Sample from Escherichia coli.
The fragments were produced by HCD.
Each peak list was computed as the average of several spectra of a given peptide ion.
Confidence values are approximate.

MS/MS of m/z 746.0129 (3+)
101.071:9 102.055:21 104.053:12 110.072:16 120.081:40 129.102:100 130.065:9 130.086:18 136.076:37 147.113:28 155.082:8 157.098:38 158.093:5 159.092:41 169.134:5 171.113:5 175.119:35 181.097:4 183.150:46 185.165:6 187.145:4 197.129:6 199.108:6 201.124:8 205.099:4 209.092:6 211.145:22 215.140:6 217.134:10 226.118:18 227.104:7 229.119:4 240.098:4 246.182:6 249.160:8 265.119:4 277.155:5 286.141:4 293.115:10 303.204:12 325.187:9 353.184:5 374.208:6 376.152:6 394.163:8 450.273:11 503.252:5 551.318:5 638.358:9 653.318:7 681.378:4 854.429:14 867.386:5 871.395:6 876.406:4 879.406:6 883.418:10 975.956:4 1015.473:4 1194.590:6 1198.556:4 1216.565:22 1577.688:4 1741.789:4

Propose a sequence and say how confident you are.
GVEPIYETMPGWSESTFGVK + a sodium ion in place of a proton (+21.982 Da) (site open), confident

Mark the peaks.
  129.102 a2
  183.150 internal PI-CO
  159.092 imm W
  120.081 imm F
  157.098 b2
  136.076 imm Y
  147.113 y1
  211.145 internal PI
  102.055 imm E
  130.086 y1-NH3
  854.429 y8
  303.204 y3
  104.053 imm M
  450.273 y4
  638.358 y6
  249.160 internal IY-CO
  201.124 internal VE-CO
  155.082 internal PG
  227.104 internal EP
  374.208 internal PIY
  246.182 y2
  209.092 internal EP-H2O
  199.108 internal EP-CO
  1194.590 y11
  503.252 internal EPIY
  551.318 y5
  277.155 internal IY
  205.099 internal FG
  1577.688 y14
  286.141 b3
  229.119 internal VE
  975.956 y17++

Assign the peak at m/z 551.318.
The peak at m/z 551.318 is the ion y5, which here means the last 5 residues (TFGVK), charge 1+.

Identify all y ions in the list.
y1, y2, y3, y4, y5, y6, y8, y11, y14 and y17.